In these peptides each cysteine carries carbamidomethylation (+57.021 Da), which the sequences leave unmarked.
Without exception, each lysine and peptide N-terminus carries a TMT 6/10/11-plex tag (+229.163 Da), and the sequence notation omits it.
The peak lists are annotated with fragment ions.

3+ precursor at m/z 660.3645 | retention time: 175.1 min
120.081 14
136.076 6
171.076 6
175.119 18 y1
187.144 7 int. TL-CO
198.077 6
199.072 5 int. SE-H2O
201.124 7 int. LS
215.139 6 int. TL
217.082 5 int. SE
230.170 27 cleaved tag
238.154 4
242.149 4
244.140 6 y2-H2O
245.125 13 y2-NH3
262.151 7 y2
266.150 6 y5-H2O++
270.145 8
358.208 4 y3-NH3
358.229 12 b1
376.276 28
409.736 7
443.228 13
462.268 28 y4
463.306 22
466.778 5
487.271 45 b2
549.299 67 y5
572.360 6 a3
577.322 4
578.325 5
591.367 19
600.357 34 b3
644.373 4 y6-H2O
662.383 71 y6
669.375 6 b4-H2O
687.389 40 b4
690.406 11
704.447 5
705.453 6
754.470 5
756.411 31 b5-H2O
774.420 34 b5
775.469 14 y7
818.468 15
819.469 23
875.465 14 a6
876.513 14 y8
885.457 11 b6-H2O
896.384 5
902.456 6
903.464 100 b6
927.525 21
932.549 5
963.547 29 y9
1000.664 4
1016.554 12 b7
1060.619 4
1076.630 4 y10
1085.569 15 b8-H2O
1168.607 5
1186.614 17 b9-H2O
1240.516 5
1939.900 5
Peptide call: QELSSELSTLLSSLSR
How sure: 0.99
Modifications: only the fixed ones; Formula: C81[13C]4H148N21[15N]O31; Calculated monoisotopic mass: 1978.0785 Da; Precursor error: -3.5 ppm; Bond coverage: 14 of 15; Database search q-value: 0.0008; Source protein: Nucleoporin NUP188 (NUP188, Q5SRE5); Observed mass: 1978.072 Da; Residues whose order the peaks leave open: S13-L14
Looks chimeric with: M[+15.9949]SLLQLVEILQSK, charge 3, m/z 659.40; its peaks: 376.276: y1; 463.306: y2; 577.322: b3; 591.367: y3; 690.406: b4; 704.447: y4; 818.468: b5

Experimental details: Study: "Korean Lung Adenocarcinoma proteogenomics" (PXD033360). The biological source of the sample is Homo sapiens. Sample details: material: lung tissue; clinical group: never-smoker lung adenocarcinoma without EGFR or ALK alteration; extract: tryptic peptides, high-pH reversed-phase fraction, global proteome; fraction: 10. The peptides come from proteins digested with trypsin. Tandem mass spectra were obtained on Q Exactive by means of HCD fragmentation.